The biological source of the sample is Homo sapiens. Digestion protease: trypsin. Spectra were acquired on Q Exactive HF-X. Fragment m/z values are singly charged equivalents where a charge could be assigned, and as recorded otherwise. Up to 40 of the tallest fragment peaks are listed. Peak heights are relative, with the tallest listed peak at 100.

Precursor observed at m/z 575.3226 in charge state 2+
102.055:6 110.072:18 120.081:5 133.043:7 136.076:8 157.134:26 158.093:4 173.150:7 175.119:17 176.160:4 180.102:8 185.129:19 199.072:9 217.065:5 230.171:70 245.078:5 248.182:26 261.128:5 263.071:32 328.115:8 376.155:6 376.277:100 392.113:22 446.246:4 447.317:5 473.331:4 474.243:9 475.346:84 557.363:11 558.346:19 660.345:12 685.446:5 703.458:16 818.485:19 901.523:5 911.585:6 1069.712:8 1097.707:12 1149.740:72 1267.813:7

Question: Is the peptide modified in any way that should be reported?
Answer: Yes, as follows: oxidation on M3 and a TMT 6/10/11-plex tag on K8.

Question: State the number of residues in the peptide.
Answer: 8 residues long.

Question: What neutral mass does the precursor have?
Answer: 1148.631 Da = 2 × (m/z − 1.00728).

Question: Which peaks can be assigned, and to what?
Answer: 376.28 (y1 +K(tmt)); 475.35 (y2 +V); 703.46 (y4 +EV); 818.49 (y5 +D); 185.13 (b2 +AL); 685.45 (y4-H2O); 901.52 (y6-CH4SO); 157.13 (a2); 376.16 (internal-LM(ox)D); 392.11 (internal-M(ox)DE); 102.06 (immonium E); 230.17 (intact tag)

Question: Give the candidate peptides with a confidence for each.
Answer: {"ALM(ox)DEVVK(tmt)": 0.99}

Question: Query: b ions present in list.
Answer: b2.